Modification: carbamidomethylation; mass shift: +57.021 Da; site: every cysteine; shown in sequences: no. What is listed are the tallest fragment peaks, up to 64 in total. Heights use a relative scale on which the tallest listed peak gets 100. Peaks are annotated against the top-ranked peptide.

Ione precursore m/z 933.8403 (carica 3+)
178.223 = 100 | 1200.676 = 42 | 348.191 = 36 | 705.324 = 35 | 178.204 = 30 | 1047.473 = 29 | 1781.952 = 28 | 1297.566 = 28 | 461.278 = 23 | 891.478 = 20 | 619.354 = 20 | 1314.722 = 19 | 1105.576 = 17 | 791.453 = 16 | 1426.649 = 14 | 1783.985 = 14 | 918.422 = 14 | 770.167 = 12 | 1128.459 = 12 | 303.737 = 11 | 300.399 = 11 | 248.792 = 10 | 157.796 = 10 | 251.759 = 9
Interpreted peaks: y5 = 619.354 | y9 = 1200.676 | y10 = 1314.722 | y14 = 1781.952 | y14^2 = 891.478 | b3 = 348.191 | b4 = 461.278
Sequence: ALYLIATNGTPELQNPEK(gg)LSPIFR - probable
Mods: a diglycine remnant of ubiquitin on K18 | Monoisotopic mass: 2798.4967 Da | Explained intensity: 34% | Bond coverage: 6 of 23 | From protein: Serine/threonine-protein kinase PAK 2 (PAK2, Q13177) | Protein's organism: Homo sapiens | Measured neutral mass: 2798.499 Da | Order not shown by the fragments: A1-Y3, I5-T10, P11-Q14, P16-L19, S20-R24

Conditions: Source organism: Homo sapiens. Sample conditions: strain: HEK293T; material: cells; genotype: mysterin RING finger mutant (H4014N) overexpression; extract: K-ε-GG ubiquitin remnant peptide enrichment. The digestion used trypsin. How were the spectra acquired? On Orbitrap Fusion Lumos, using HCD.